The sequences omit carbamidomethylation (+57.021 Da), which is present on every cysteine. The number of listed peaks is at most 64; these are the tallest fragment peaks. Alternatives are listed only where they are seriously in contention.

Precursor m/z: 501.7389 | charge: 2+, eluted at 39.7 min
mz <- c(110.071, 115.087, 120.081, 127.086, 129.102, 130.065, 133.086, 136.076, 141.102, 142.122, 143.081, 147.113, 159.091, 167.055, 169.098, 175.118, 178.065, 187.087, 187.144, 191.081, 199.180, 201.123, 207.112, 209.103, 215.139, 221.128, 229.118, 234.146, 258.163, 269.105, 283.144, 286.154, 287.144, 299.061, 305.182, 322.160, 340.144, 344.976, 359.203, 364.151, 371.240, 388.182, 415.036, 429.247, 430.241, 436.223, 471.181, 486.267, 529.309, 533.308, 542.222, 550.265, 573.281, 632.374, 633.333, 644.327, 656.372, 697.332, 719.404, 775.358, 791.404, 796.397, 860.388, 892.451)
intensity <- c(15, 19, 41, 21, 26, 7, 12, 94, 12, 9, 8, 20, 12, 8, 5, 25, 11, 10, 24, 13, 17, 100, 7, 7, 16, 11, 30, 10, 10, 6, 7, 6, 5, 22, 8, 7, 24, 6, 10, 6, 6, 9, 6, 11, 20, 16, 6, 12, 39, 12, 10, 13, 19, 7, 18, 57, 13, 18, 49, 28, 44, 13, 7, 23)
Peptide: AAYFDM(ox)IR
Probability: 99%
Other possibilities: none
Modified residues: oxidation on M6
Chemical formula: C45H67N11O13S
Monoisotopic mass: 1001.4641 Da
Error: -0.8 ppm
Intensity explained: 24%
Cleavages seen: 4 of 7
Organism: Homo sapiens
Measured neutral mass: 1001.463 Da
Order taken from the database: D5-I7
Peak assignments: [(175.118, "y_1 +R"), (550.265, "y_4 +DM(ox)I"), (697.332, "y_5 +F"), (860.388, "y_6 +Y"), (143.081, "b_2 +AA"), (371.240, "y_3-CH4SO"), (486.267, "y_4-CH4SO"), (633.333, "y_5-CH4SO"), (796.397, "y_6-CH4SO"), (115.087, "a_2"), (120.081, "imm(F)"), (136.076, "imm(Y)")]

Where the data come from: The origin of the sample is Homo sapiens. Sample conditions: strain: ARPE-19; material: late endosomes; genotype: wild type. Protease for the digest: trypsin. MS instrument: Q Exactive HF.